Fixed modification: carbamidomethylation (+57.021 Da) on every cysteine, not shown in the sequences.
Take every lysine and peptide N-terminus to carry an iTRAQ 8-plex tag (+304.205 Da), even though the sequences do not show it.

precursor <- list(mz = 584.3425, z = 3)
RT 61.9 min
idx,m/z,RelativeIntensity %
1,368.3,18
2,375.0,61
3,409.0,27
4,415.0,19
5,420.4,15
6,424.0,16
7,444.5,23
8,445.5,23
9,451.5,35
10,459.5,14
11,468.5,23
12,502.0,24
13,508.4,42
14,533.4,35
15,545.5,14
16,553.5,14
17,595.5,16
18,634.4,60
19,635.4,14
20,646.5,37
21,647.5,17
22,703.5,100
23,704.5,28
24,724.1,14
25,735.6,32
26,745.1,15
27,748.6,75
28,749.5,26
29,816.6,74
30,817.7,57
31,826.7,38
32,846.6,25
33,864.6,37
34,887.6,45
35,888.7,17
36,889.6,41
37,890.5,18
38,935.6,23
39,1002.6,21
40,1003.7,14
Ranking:
* DIIGLAET(-18.01)GSGK (55%)
* DIIGLAETGS(-18.01)GK (30%)
Observed mass: 1750.006 Da
Assignments, assuming the first: b5 2+ (409.0), b1 (420.4), y6-H2O 2+ (424.0), b6 2+ (444.5), y1 (451.5), y7-H2O 2+ (459.5), y7 2+ (468.5), y2 (508.4), b2 (533.4), y9 2+ (553.5), y3 (595.5), b3 (646.5), b3 13C (647.5), b4 (703.5), b4 13C (704.5), y5 (735.6), b5 (816.6), y6-H2O (846.6), y6 (864.6), b6 (887.6), b6 13C (888.7), y7 (935.6)

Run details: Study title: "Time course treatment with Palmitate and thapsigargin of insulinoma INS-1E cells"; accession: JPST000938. Source organism: Rattus rattus. Conditions of this sample: material: INS-1E insulinoma cells; strain: INS-1E. The proteins had been digested by trypsin. Spectra from LTQ Orbitrap Velos, fragmentation method CID. Expect fragment mass errors of up to 0.5 m/z.